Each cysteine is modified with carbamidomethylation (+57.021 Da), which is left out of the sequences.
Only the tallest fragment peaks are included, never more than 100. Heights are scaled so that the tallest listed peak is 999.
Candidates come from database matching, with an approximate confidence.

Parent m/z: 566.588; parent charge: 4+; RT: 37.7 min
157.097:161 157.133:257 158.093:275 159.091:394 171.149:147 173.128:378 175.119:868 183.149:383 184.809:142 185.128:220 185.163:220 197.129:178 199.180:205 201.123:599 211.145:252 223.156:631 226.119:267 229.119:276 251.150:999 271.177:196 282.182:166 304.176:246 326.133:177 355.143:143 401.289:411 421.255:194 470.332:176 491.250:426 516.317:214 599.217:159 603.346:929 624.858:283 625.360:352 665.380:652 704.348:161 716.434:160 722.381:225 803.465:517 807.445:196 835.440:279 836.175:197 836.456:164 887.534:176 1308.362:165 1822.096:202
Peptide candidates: {"HLAVTADRTIIGVLSISDLLR": "good, 90%"}
Modifications: none
Chemical formula: C100H175N29O30
Intensity explained: 63%
Cleavages seen: 9 of 20
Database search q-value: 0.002
Protein: CBS domain-containing protein (NITMOv2_1283, A0A0K2G9R5)
Annotated peaks: int. GV 157.097, int. LA-CO 157.133, y1-NH3 158.093, int. VT-CO 173.128, y1 175.119, int. LA 185.128, int. VT 201.123, a2 223.156, int. DL 229.119, b2 251.150, y2-NH3 271.177, b3-H2O 304.176, y3 401.289, b4 421.255, y4 516.317, y5 603.346, b12²⁺ 624.858, b12²⁺ isotope 625.360, b13-H2O²⁺ 665.380, y6 716.434, y7 803.465

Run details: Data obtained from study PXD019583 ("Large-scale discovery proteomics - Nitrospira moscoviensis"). Taxonomy: Nitrospira moscoviensis. Sample conditions: strain: M-1; genome: NZ_CP011801.1; material: cells; medium: NOB mineral salts medium with nitrite; setting: membrane bioreactor, steady state; extract: membrane protein fraction (DDM solubilised). The protein sample was treated with trypsin for digestion. Analysis was carried out on Q Exactive.